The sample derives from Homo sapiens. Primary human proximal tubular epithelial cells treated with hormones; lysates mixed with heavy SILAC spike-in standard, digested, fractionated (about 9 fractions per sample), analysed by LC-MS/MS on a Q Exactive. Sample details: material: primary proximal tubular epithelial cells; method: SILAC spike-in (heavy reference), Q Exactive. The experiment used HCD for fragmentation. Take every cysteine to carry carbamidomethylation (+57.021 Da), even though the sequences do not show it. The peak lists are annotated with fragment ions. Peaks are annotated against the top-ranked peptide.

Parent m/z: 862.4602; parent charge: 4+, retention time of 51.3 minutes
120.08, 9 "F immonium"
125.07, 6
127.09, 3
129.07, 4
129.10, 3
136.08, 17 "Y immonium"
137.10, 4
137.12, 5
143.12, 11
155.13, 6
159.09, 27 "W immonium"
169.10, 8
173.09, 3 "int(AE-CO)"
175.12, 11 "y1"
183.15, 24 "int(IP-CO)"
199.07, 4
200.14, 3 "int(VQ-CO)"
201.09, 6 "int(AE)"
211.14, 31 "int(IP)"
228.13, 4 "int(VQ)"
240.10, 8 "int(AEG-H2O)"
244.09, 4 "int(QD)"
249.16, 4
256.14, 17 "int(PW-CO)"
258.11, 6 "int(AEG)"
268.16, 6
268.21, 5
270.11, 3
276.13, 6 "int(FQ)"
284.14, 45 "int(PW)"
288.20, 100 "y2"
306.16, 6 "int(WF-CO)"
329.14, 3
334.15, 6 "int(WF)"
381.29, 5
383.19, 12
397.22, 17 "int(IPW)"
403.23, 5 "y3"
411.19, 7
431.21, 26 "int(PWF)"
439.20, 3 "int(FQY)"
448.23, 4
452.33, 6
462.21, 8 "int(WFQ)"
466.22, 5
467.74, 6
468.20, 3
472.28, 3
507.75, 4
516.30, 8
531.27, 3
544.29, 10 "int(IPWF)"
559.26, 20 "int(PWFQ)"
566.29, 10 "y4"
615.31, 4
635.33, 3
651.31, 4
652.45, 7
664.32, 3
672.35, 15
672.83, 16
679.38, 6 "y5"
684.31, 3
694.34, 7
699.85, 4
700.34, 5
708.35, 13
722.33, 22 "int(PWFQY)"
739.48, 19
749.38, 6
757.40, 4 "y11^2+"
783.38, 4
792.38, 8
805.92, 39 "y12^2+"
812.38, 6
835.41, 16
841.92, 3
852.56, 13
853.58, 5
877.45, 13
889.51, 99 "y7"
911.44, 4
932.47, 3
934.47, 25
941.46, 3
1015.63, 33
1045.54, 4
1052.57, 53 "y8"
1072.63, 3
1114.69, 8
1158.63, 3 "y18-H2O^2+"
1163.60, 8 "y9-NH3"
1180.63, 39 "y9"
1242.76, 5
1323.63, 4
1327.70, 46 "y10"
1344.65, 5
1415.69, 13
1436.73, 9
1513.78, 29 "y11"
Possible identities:
1. GGVQQDTILAEGLHFRIPWFQYPIIYDIR as its M+1 isotope (prob. 90%)
Calculated mass: 3444.7983 Da
Share of listed intensity explained: 64%
Backbone bonds with an ion: 11 of 28
Observed mass: 3445.812 Da (M+1 peak)
Order taken from the database: G1-I17, P23-I24